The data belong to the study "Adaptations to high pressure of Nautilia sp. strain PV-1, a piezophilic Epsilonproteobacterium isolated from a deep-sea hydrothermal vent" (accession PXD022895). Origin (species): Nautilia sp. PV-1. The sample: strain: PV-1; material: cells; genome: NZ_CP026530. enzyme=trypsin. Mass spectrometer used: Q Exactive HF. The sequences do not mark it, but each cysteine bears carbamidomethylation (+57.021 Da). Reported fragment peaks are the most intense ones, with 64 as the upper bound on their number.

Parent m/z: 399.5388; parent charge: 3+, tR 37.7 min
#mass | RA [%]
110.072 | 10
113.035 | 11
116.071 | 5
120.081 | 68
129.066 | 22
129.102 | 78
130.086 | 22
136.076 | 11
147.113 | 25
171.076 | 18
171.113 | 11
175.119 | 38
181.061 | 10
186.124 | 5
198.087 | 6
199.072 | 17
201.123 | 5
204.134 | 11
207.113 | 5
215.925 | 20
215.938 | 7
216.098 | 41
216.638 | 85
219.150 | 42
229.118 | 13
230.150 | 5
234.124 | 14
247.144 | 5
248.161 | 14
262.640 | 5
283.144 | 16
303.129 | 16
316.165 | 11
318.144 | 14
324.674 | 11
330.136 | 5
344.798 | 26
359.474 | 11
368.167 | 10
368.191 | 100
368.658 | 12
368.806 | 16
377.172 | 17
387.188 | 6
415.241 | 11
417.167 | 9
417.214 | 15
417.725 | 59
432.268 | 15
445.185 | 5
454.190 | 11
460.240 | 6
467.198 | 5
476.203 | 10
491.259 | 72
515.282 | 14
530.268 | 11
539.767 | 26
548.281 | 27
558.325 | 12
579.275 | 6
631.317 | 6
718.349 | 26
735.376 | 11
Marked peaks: 175.119 is y1, 432.268 is y3, 216.638 is y3++, 324.674 is y5++, 735.376 is y6, 368.191 is y6++, 417.725 is y7++, 491.259 is y8++, 548.281 is y9++, 216.098 is b2, 415.241 is y3-NH3, 530.268 is y4-NH3, 631.317 is y5-NH3, 316.165 is y5-NH3++, 718.349 is y6-NH3, 539.767 is y9-NH3++, 198.087 is b2-H2O, 199.072 is b2-NH3, 219.150 is int FV-CO, 247.144 is int FV, 120.081 is imm F
Hits:
1) TNFVSTDTRR - confident, 99%
Modifications: none
Elemental formula: C49H81N17O18
Monoisotopic mass: 1195.5945 Da
Cleavages seen: 7 of 9
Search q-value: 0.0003
Protein match: Beta sliding clamp (dnaN, B9L736)
Protein positions: 163-172
Residues whose order the peaks leave open: T6-D7, T8-R9